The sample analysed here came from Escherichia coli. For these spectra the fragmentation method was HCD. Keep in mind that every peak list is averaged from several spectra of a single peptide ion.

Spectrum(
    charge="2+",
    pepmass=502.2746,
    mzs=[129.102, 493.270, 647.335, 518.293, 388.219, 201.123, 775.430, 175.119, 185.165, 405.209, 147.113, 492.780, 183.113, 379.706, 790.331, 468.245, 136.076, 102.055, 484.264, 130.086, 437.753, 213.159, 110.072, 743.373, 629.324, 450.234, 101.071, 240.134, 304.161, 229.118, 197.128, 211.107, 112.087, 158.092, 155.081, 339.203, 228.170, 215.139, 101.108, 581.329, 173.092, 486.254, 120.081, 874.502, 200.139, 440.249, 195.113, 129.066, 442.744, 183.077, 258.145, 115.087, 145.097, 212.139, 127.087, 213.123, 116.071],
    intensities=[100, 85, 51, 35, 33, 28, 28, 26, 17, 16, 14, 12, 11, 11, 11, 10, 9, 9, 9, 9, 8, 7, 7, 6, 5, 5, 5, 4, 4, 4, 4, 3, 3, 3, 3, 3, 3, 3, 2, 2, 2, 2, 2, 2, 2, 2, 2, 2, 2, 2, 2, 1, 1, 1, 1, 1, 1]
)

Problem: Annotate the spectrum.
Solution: 175.12: y1; 304.16: y2; 405.21: y3; 518.29: y4; 647.34: y5; 775.43: y6; 388.22: y6 2+; 874.50: y7; 437.75: y7 2+; 229.12: b2; 486.25: b4; 158.09: y1-NH3; 629.32: y5-H2O; 379.71: y6-NH3 2+; 211.11: b2-H2O; 339.20: b3-H2O; 468.25: b4-H2O; 581.33: b5-H2O; 102.06: a1; 201.12: a2; 493.27: parent-H2O 2+; 197.13: internal-LT-H2O; 215.14: internal-LT; 228.17: internal-VK; 240.13: internal-KE-H2O; 258.15: internal-KE; 101.11: imm. K; 112.09: imm. R-NH3

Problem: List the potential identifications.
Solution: EVKELTER (confidence 99%)

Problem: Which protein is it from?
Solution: Inosine-5'-monophosphate dehydrogenase (guaB, P0ADG7), residues 108 to 115.

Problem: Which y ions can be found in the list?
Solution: y1, y2, y3, y4, y5, y6 and y7.

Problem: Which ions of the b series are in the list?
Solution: b2 and b4.

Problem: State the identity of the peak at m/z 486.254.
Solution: m/z 486.254 represents b4, namely the first 4 residues (EVKE), charge 1+.